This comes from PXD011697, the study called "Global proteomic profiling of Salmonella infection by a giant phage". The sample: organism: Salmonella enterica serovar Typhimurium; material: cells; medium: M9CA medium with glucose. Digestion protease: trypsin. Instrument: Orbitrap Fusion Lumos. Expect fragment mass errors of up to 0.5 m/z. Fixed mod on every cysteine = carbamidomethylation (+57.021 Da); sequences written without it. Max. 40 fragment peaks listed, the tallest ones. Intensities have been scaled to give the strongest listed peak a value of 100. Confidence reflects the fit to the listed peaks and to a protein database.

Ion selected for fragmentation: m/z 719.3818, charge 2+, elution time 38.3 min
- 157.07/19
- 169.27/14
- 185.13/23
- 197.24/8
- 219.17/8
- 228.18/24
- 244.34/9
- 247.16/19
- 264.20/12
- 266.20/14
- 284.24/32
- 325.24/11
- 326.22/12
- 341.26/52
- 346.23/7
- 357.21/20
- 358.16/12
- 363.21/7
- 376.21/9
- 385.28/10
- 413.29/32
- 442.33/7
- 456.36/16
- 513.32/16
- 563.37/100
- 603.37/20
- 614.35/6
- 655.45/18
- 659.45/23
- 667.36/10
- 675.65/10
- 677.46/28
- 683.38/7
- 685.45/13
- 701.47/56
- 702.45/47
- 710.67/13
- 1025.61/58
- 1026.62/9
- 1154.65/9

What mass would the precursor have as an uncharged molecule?
1436.749 Da = 2 × (m/z − 1.00728).

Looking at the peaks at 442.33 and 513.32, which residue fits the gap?
The observed gap, 70.99, agrees with the residue mass of alanine (A), 71.04.

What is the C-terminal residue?
Lysine, symbol K.

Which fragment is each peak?
157.07 a2, 185.13 b2, 244.34 y2, 266.20 b3-H2O, 284.24 b3, 341.26 y3, 385.28 a4, 413.29 b4, 442.33 y4, 513.32 y5, 614.35 y6, 683.38 y7-H2O, 701.47 y7, 710.67 precursor-H2O^2, 1025.61 y10, 1026.62 y10 M+1, 1154.65 y11

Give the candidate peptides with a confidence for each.
SPVEPVQSTATPPK - 99%